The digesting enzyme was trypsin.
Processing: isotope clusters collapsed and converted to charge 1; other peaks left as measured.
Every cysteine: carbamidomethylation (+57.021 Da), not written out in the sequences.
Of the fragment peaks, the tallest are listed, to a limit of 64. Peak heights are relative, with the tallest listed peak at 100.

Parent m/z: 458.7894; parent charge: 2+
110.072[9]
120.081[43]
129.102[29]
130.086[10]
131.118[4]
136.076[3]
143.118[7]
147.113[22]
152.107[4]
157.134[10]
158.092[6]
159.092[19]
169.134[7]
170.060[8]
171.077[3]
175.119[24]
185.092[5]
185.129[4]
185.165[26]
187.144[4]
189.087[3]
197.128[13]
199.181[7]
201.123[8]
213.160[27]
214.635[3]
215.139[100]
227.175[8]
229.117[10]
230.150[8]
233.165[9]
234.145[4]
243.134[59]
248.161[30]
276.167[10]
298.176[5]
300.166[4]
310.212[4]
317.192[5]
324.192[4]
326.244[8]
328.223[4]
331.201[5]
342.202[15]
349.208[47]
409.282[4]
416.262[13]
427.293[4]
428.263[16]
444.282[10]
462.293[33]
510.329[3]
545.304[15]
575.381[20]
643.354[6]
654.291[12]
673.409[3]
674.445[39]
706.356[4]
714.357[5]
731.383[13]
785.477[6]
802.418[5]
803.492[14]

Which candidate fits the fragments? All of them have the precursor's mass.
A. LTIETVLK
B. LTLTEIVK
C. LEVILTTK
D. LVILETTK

C, that is, LEVILTTK. Matched fragment ions of the b and y series: 4 for A, 4 for B, 9 for C and 6 for D.

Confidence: confident, 99%
Ions assigned: y1 (147.113), y2 (248.161), y3 (349.208), y4 (462.293), y5 (575.381), y6 (674.445), y7 (803.492), b2 (243.134), b3 (342.202), y1-H2O (129.102), y1-NH3 (130.086), y2-H2O (230.150), y3-H2O (331.201), y4-H2O (444.282), y7-H2O (785.477), b3-H2O (324.192), a2 (215.139), int VI-CO (185.165), int IL-CO (199.181), int EV-CO (201.123), int VI (213.160), int IL (227.175), int EV (229.117), int ILT-H2O (310.212), int VIL (326.244), int ILT (328.223), int VILT (427.293)